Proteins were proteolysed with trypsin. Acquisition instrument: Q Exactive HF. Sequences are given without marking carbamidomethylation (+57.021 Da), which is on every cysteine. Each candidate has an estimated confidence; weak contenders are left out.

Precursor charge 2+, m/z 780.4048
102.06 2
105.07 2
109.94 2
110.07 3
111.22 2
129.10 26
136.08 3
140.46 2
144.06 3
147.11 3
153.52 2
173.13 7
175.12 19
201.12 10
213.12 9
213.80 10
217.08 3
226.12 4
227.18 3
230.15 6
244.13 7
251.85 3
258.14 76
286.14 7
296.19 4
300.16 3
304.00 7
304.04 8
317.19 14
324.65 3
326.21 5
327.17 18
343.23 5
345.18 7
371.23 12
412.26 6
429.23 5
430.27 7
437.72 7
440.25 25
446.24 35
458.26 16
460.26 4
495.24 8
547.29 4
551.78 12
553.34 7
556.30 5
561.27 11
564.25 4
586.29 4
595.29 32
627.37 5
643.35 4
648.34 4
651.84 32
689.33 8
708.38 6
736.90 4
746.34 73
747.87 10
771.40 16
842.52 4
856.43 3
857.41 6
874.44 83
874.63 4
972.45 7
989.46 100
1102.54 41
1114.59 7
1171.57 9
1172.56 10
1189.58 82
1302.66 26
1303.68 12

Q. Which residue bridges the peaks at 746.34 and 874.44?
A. The gap comes to 128.10. The residue that fits is lysine (K), residue mass 128.09.

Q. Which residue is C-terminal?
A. It is arginine (R).

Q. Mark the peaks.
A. [(175.12, "y1+"), (317.19, "y3+"), (446.24, "y4+"), (561.27, "y5+"), (689.33, "y6+"), (746.34, "y7+"), (874.44, "y8+"), (437.72, "y8++"), (989.46, "y9+"), (495.24, "y9++"), (1102.54, "y10+"), (551.78, "y10++"), (1189.58, "y11+"), (595.29, "y11++"), (1302.66, "y12+"), (651.84, "y12++"), (708.38, "y13++"), (736.90, "y14++"), (258.14, "b3+"), (371.23, "b4+"), (458.26, "b5+"), (1114.59, "b11+"), (856.43, "y8-H2O+"), (857.41, "y8-NH3+"), (972.45, "y9-NH3+"), (1171.57, "y11-H2O+"), (1172.56, "y11-NH3+"), (586.29, "y11-H2O++"), (440.25, "b5-H2O+"), (553.34, "b6-H2O+"), (230.15, "a3+"), (343.23, "a4+"), (430.27, "a5+"), (771.40, "precursor-H2O++"), (173.13, "internal LS-CO"), (201.12, "internal LS"), (227.18, "internal IL"), (244.13, "internal DK"), (429.23, "internal LSID"), (102.06, "imm E")]

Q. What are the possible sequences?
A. SGILSIDKGQDEAAR (prob. 99%)

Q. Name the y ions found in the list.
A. y1, y3, y4, y5, y6, y7, y8, y9, y10, y11, y12, y13 and y14.

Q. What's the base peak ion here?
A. The peak at m/z 989.46 comes from y9+, that is, the last 9 residues (DKGQDEAAR), charge 1+.